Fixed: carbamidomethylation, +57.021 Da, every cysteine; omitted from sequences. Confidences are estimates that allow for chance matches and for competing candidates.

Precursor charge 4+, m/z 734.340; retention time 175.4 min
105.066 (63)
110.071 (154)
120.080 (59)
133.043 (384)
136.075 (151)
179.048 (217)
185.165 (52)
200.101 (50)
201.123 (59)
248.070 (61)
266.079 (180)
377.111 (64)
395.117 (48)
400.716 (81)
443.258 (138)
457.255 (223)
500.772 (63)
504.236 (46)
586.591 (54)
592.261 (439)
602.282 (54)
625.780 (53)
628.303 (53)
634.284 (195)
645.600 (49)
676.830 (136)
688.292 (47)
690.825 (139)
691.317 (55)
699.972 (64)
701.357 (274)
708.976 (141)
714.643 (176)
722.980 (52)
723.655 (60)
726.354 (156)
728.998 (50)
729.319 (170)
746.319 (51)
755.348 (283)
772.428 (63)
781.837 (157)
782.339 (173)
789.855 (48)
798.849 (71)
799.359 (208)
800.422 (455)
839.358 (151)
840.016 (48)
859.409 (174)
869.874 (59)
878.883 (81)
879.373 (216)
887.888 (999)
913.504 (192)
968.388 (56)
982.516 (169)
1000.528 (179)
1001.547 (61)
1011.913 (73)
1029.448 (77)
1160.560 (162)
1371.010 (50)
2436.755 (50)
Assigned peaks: 179.048 = y1; 266.079 = y2; 395.117 = y3; 746.319 = y6; 781.837 = y14^2+; 839.358 = y15^2+; 887.888 = y16^2+; 592.261 = y16^3+; 645.600 = y17^3+; 602.282 = b5; 701.357 = b6; 800.422 = b7; 400.716 = b7^2+; 913.504 = b8; 457.255 = b8^2+; 1000.528 = b9; 500.772 = b9^2+; 1160.560 = b10; 248.070 = y2-H2O; 377.111 = y3-H2O; 878.883 = y16-H2O^2+; 879.373 = y16-NH3^2+; 982.516 = b9-H2O; 772.428 = a7; 201.123 = internal LS; 110.071 = imm H; 133.043 = imm C(cam); 136.075 = imm Y; 782.339 = y14^2+ isotope
Suggested sequence: TSQREVVLSCPN(deam)GGSLTHTYTHIESC
Probability: 90%
Residues whose order the peaks leave open: T1-E5, G13-Y20, T21-I23

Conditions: Taxon: Homo sapiens. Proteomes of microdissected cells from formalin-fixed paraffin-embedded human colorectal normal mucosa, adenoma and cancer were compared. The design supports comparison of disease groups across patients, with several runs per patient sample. Recorded for this sample: material: colorectal tissue, microdissected cells (FFPE); clinical group: normal mucosa. Fragmentation type: HCD.